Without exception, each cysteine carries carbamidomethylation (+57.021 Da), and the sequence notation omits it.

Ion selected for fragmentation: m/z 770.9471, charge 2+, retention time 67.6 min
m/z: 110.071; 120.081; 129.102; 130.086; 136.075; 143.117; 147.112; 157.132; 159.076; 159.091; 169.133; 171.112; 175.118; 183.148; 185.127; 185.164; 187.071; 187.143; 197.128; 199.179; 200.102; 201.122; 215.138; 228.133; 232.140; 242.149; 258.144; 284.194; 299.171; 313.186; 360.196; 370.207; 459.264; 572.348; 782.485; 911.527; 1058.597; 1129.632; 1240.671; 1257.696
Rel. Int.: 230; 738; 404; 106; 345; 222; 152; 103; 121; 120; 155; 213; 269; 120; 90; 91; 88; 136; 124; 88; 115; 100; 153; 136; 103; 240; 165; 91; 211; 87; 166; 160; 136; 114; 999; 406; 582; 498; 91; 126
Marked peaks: 175.118: y1 | 232.140: y2 | 360.196: y3 | 459.264: y4 | 572.348: y5 | 782.485: y7 | 911.527: y8 | 1058.597: y9 | 1129.632: y10 | 1257.696: y11 | 171.112: b2 | 284.194: b3 | 1240.671: y11-NH3 | 143.117: a2 | 200.102: int QA | 228.133: int VQ | 242.149: int IQ | 299.171: int GIQ | 313.186: int IQA | 370.207: int GIQA | 120.081: immonium F
Peptide matches:
* LGIQAFEPILVQGR 99%
Modifications: none; Formula: C71H117N19O19; Calculated monoisotopic mass: 1539.8773 Da; Taxon: Phaeodactylum tricornutum; Measured neutral mass: 1539.880 Da; Order taken from the database: L1-G2, P8-I9

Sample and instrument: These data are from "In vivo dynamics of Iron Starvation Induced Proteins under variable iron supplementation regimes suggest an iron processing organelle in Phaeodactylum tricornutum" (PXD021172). Sample organism: Phaeodactylum tricornutum. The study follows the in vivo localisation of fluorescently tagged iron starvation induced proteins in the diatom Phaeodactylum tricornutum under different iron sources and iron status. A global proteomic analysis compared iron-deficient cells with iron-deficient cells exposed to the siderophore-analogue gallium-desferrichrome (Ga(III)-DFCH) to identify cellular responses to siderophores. Conditions of this sample: material: cells. The enzyme used for digestion was trypsin. The spectra were recorded on Q Exactive Plus.